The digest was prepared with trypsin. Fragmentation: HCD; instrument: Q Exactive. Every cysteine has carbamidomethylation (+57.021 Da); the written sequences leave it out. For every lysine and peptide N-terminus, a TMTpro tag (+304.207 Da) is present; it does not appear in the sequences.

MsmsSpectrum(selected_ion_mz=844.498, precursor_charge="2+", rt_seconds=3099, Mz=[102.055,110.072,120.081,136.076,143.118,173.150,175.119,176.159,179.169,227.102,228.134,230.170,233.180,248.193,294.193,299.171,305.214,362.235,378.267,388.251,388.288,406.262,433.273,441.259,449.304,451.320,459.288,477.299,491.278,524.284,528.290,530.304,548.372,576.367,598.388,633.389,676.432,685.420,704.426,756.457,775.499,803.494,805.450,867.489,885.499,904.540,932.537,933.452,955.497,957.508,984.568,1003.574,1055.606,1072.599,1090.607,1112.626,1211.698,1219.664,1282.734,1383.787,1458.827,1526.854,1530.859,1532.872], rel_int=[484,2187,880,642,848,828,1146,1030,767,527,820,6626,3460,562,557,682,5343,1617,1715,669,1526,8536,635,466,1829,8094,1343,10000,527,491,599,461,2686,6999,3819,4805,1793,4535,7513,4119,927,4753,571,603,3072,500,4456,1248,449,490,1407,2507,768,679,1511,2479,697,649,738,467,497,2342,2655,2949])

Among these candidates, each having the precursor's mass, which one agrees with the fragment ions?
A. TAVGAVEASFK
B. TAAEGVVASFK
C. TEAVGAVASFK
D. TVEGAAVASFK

Final answer: A, TAVGAVEASFK. Compare the matched b and y ions: 19 for A, 11 for B, 9 for C and 9 for D.

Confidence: 99%
Assigned peaks:
| m/z | ion |
|---|---|
| 477.299 | b2 |
| 406.262 | b1 |
| 451.320 | y1 |
| 704.426 | b5 |
| 576.367 | b3 |
| 305.214 | tag ion |
| 633.389 | b4 |
| 803.494 | b6 |
| 685.420 | y3 |
| 932.537 | b7 |
| 756.457 | y4 |
| 598.388 | y2 |
| 885.499 | y5 |
| 548.372 | a3 |
| 1003.574 | b8 |
| 1112.626 | y8 |
| 449.304 | a2 |
| 676.432 | a5 |
| 378.267 | a1 |
| 1090.607 | b9 |
| 984.568 | y6 |
| 459.288 | b2-H2O |
| 775.499 | a6 |
| 120.081 | imm F |
| 228.134 | internal AVG |
| 1055.606 | y7 |
| 1282.734 | y10 |
| 1211.698 | y9 |
| 299.171 | internal AVGA |
| 1072.599 | b9-H2O |
| 1219.664 | b10-H2O |
| 867.489 | y5-H2O |
| 904.540 | a7 |
| 102.055 | imm E |